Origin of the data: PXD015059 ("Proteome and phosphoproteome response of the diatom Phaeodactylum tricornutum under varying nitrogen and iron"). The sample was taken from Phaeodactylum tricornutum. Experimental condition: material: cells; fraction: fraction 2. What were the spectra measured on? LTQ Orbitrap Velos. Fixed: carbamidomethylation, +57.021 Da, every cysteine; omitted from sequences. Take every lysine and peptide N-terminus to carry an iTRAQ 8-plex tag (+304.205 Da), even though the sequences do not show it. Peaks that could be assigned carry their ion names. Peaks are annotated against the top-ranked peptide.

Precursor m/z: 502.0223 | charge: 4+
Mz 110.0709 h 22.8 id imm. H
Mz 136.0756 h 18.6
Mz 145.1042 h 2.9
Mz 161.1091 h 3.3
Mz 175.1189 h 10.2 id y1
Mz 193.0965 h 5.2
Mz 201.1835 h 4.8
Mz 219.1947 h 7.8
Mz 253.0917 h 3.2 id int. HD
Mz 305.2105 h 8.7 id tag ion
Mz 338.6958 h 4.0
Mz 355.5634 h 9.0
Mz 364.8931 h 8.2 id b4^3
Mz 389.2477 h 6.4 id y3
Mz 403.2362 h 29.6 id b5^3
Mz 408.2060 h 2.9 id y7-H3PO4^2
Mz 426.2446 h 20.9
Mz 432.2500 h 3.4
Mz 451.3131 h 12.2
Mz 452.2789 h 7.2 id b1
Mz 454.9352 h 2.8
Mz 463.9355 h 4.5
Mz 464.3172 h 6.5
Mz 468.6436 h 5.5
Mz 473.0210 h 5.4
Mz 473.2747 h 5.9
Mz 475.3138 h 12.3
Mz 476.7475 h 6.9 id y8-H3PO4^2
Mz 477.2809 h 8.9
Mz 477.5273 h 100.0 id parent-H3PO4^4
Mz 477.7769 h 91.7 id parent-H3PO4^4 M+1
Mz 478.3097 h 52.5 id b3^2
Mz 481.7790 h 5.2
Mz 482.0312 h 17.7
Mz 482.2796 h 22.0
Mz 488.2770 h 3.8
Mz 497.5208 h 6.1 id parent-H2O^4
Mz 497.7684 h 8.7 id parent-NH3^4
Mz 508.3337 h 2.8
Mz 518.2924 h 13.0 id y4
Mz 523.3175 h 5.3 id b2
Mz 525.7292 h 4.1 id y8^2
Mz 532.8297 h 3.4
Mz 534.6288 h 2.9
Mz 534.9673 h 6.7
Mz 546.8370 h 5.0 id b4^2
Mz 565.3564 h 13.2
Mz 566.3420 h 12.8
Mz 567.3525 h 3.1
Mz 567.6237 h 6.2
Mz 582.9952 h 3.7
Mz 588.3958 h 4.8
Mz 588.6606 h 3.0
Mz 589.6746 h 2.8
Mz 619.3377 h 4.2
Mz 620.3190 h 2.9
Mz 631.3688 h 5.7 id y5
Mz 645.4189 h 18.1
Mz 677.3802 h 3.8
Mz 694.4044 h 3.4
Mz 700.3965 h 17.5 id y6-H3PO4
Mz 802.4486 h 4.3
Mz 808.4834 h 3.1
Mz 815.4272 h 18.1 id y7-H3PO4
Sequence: FAKHDS[Phospho]LETLR
Confidence: 0.99
Other candidates: none found
Mods: phosphorylation on S6 | Molecular formula: C72[13C]14H142N23[15N]2O27P | Error: -2.7 ppm